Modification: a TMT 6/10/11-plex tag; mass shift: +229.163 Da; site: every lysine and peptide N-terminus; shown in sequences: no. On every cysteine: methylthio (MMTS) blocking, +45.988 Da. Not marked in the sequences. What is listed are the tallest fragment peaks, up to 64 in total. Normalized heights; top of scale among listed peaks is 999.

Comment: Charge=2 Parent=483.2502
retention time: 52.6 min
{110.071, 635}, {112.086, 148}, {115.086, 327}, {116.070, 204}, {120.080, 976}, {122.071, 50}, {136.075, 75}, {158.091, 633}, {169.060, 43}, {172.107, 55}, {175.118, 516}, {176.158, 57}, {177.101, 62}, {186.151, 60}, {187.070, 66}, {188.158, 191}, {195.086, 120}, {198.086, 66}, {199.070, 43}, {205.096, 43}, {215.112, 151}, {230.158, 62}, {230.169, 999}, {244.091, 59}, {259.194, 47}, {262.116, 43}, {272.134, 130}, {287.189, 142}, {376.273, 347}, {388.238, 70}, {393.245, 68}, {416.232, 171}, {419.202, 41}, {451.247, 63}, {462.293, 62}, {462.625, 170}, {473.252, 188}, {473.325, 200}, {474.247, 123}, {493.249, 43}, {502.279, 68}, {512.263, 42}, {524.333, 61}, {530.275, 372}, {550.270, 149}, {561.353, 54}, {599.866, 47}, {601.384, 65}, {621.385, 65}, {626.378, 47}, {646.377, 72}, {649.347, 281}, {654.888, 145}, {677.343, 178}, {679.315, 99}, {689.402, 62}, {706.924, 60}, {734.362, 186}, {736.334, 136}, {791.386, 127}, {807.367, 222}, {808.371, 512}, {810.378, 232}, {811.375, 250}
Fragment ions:
112.086,imm. R-NH3
120.080,imm. F
158.091,y1-NH3
175.118,y1
215.112,y2-NH3
230.169,cleaved tag
244.091,internal EGG
259.194,a1
262.116,internal GGF
272.134,y3-NH3
287.189,b1
388.238,a2
416.232,b2
419.202,y4-NH3
473.252,b3
474.247,prec-H2O++
493.249,y5
502.279,a4
512.263,b4-H2O
530.275,b4
550.270,y6
649.347,a5
677.343,b5
679.315,y7
734.362,b6
791.386,b7
Proposed sequence: GEGGFGGR - 99%
Modifications: only the fixed ones; Formula: C38[13C]4H65N12[15N]O13; Monoisotopic mass: 964.4929 Da; Precursor mass error: -7.3 ppm; Precursor neutral mass: 964.486 Da

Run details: The study covers Mus musculus and Rattus norvegicus. Digestion protease: trypsin. Spectra were acquired on Q Exactive HF.